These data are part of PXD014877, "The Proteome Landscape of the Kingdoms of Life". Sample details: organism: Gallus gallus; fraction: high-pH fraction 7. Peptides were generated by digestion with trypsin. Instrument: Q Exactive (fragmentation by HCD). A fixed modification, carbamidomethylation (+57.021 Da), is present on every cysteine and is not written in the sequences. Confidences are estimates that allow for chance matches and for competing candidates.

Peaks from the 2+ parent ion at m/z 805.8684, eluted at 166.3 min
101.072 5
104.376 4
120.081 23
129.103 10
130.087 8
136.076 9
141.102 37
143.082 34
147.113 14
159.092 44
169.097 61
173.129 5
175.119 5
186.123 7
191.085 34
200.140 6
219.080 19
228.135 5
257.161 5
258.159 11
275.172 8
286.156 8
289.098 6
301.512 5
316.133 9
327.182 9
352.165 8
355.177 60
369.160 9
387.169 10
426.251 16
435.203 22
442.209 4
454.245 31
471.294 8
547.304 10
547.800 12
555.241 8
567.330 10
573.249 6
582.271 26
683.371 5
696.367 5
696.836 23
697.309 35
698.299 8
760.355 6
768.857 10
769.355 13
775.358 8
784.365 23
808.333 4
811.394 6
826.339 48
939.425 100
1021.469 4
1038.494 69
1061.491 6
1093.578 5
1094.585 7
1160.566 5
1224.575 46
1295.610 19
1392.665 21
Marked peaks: 101.072 = Imm-Q; 120.081 = Imm-F; 129.103 = y1-18; 130.087 = y1-17; 141.102 = int PA-28; 147.113 = y1; 159.092 = Imm-W; 169.097 = int PA; 191.085 = a2; 219.080 = b2; 257.161 = y2-18; 258.159 = int WV-28; 275.172 = y2; 286.156 = int WV; 289.098 = int CQ; 316.133 = b3; 355.177 = int PAW; 369.160 = b4-18; 387.169 = b4; 435.203 = y3; 454.245 = int PAWV; 555.241 = b5-18; 567.330 = int PAWVL; 573.249 = b5; 582.271 = y4; 696.836 = y11(2+); 808.333 = y6-18; 826.339 = y6; 939.425 = y7; 1021.469 = y8-17; 1038.494 = y8; 1224.575 = y9; 1295.610 = y10; 1392.665 = y11
Rank 1: SMPAWVLEDFCQK
Probability: 99%
PTMs: only the fixed ones
Calculated monoisotopic mass: 1609.7269 Da
Matched intensity: 74%
Cleavages seen: 10 of 12
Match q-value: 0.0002
Precursor neutral mass: 1609.722 Da